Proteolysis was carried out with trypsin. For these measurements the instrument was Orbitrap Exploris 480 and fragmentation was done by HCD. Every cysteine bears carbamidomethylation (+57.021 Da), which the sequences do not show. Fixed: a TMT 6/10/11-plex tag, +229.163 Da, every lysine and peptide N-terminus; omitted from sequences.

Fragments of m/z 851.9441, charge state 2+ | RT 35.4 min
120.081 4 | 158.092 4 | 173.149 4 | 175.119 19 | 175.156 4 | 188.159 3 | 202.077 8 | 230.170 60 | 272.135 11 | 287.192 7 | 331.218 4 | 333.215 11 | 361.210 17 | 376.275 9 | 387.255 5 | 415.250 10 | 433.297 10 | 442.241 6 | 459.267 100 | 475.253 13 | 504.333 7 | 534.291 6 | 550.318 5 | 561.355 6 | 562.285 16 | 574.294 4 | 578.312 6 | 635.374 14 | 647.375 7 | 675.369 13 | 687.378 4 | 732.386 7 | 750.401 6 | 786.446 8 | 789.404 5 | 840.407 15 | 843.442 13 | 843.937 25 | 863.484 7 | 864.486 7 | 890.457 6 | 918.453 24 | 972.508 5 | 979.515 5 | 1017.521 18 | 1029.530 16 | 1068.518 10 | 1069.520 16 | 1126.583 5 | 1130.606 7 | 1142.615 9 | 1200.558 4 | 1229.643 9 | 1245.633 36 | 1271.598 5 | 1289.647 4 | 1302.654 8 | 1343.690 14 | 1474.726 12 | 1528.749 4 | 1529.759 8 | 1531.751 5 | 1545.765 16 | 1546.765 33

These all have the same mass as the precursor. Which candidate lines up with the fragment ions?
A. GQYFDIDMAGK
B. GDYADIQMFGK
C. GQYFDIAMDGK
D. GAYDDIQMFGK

Result: A, GQYFDIDMAGK.

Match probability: 0.99
Marked peaks:
mz,ion
120.08,immonium F
230.17,cleaved tag
287.19,b1
376.28,y1
387.26,a2
415.25,b2
433.30,y2
504.33,y3
550.32,a3
578.31,b3
635.37,y4
732.39,y5-H2O
750.40,y5
840.41,b5
863.48,y6
864.49,y6 13C
1068.52,b7